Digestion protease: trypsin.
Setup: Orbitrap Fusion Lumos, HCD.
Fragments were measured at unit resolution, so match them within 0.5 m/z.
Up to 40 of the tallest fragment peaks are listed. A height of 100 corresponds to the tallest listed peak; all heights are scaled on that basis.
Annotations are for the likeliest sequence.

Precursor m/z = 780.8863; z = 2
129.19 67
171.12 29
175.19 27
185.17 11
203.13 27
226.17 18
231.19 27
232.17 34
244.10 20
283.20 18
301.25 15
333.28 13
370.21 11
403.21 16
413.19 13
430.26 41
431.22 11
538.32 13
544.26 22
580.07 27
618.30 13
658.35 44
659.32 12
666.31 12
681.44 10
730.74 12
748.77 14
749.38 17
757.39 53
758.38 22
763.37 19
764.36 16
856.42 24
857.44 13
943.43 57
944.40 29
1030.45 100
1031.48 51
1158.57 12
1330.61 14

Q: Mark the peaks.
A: 175.19 (y1+), 232.17 (y2+), 333.28 (y3+), 430.26 (y4+), 544.26 (y5+), 658.35 (y6+), 757.39 (y7+), 856.42 (y8+), 943.43 (y9+), 1030.45 (y10+), 1158.57 (y11+), 580.07 (y11++), 1330.61 (y13+), 666.31 (y13++), 231.19 (b2+), 403.21 (b4+), 618.30 (b6+), 413.19 (y4-NH3+), 370.21 (y7-H2O++), 203.13 (a2+), 431.22 (y4+ M+1), 659.32 (y6+ M+1), 758.38 (y7+ M+1), 857.44 (y8+ M+1), 944.40 (y9+ M+1), 1031.48 (y10+ M+1)

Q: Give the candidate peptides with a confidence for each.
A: TEGDKSSVVNNPTGR
ID confidence: confident

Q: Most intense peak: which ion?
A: Assignment for m/z 1030.45: y10+, i.e. the last 10 residues (SSVVNNPTGR), charge 1+.

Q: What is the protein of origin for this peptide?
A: Stationary-phase-induced ribosome-associated protein (sra, P68193), residues 25 to 39.